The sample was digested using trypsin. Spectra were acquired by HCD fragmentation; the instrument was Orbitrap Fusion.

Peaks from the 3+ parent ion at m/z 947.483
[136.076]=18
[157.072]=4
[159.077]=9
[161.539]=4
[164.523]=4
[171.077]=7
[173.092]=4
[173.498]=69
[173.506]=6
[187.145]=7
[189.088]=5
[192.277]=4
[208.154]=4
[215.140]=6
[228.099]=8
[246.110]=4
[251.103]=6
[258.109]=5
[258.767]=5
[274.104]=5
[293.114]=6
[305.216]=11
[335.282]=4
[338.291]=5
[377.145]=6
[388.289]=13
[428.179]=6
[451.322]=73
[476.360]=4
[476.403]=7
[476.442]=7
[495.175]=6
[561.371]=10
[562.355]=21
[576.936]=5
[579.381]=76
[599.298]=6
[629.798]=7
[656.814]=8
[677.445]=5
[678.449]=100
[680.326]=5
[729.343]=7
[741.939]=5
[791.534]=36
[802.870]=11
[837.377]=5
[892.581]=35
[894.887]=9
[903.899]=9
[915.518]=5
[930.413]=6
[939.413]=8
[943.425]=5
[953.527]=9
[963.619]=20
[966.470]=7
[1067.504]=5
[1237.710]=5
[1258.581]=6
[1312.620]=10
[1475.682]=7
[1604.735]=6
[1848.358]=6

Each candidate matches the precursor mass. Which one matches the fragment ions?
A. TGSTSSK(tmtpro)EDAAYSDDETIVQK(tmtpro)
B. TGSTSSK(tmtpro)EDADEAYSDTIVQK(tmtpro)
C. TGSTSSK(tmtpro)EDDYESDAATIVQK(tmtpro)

C

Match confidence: very high
Labelled peaks: Imm-Y (136.076) | b2 (159.077) | ST-H2O internal (171.077) | AT internal (173.092) | TI-CO internal (187.145) | ST internal (189.088) | TI internal (215.140) | b3-H2O (228.099) | b3 (246.110) | DAA internal (258.109) | SDA internal (274.104) | YE internal (293.114) | intact tag (305.216) | y1 (451.322) | DYES internal (495.175) | y2-H2O (561.371) | y2-NH3 (562.355) | y2 (579.381) | b9++ (599.298) | b10++ (656.814) | y3 (678.449) | b11-H2O++ (729.343) | y4 (791.534) | b12++ (802.870) | b13-H2O++ (837.377) | y5 (892.581) | b14-H2O++ (894.887) | b14++ (903.899) | b15-H2O++ (930.413) | b15++ (939.413) | b7 (953.527) | y6 (963.619) | b10 (1312.620) | b11 (1475.682) | b12 (1604.735)